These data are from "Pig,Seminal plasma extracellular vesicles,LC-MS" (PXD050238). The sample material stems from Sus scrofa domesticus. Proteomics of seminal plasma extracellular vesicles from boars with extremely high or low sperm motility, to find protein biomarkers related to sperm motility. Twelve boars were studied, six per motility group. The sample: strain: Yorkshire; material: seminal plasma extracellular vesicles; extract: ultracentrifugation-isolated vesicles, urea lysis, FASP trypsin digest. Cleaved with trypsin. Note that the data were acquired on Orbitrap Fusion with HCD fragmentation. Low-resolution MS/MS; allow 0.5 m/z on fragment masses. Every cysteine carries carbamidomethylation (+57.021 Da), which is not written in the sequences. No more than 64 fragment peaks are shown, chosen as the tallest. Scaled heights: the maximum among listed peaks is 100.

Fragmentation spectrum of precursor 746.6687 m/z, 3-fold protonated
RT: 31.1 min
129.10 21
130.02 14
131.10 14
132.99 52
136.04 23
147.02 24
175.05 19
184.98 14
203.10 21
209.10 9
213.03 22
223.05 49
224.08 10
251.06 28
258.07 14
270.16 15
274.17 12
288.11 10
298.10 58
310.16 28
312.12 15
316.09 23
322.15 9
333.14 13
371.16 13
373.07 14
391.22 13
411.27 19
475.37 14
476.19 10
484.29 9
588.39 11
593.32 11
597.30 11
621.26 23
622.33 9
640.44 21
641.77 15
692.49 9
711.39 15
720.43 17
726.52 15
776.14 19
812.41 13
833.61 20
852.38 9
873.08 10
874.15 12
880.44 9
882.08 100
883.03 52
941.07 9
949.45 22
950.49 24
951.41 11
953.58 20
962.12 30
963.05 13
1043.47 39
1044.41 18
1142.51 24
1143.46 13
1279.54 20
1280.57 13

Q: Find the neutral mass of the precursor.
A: 2236.984 Da [(m/z − 1.00728) × 3].

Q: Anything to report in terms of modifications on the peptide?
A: No, nothing to report.

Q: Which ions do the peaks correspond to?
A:
  147.02 y1
  310.16 y2
  411.27 y3
  597.30 y5
  711.39 y6
  812.41 y7
  1043.47 y9
  1142.51 y10
  1279.54 y11
  640.44 y11++
  726.52 y13++
  776.14 y14++
  833.61 y15++
  882.08 y16++
  962.12 y17++
  203.10 b2
  316.09 b3
  129.10 y1-H2O
  298.10 b3-H2O
  175.05 a2
  288.11 a3
  136.04 immonium Y
  1044.41 y9 13C
  1143.46 y10 13C
  1280.57 y11 13C

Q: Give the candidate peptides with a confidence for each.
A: DSICPDVTAHVCATNGETYK [very high]

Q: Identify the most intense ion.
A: That's y16++ at m/z 882.08, in other words the last 16 residues (PDVTAHVCATNGETYK), charge 2+.

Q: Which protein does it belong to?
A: Kazal-like domain-containing protein (A0A8D1FM07), residues 129 to 148; the same sequence is also encoded elsewhere (other genes: 5).